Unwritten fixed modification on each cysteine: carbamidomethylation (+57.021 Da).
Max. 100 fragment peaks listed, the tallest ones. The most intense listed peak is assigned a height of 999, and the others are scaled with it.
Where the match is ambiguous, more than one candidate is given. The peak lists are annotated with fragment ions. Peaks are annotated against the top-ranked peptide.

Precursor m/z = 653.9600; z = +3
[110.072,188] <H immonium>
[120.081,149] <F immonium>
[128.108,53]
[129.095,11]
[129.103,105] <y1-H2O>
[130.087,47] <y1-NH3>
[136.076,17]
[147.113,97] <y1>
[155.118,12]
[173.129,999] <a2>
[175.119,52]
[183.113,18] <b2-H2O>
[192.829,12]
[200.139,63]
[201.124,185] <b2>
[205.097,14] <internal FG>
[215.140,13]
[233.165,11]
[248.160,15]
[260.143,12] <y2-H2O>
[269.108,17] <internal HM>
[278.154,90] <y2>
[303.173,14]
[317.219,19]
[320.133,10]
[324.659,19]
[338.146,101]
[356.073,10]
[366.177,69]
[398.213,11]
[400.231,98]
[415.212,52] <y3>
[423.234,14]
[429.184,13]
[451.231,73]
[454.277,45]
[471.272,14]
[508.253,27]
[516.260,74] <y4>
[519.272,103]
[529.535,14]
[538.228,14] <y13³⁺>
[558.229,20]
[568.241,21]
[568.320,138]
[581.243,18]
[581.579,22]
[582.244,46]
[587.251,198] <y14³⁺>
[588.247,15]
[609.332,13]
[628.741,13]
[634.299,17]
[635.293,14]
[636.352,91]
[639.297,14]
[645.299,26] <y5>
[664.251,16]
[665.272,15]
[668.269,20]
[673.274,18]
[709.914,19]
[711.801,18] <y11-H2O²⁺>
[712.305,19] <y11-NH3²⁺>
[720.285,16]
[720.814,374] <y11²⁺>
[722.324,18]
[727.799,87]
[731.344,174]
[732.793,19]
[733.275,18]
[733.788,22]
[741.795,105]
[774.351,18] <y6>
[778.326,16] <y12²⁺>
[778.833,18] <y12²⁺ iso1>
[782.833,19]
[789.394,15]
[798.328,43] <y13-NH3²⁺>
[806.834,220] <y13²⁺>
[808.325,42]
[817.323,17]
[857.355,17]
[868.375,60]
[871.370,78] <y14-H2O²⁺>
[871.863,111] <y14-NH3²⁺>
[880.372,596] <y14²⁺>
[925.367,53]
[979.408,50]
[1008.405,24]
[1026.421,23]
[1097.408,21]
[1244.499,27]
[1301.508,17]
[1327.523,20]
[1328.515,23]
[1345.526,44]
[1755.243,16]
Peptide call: SIFGDHRDEEEETHMK
Conf.: good, 90%
Formula: C81H122N24O31S
Calculated monoisotopic mass: 1958.8429 Da
Precursor mass error: +7.8 ppm
Share of listed intensity explained: 61%
Taxon: Homo sapiens

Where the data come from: Species of origin: Homo sapiens. The technique used to fragment the peptides was HCD.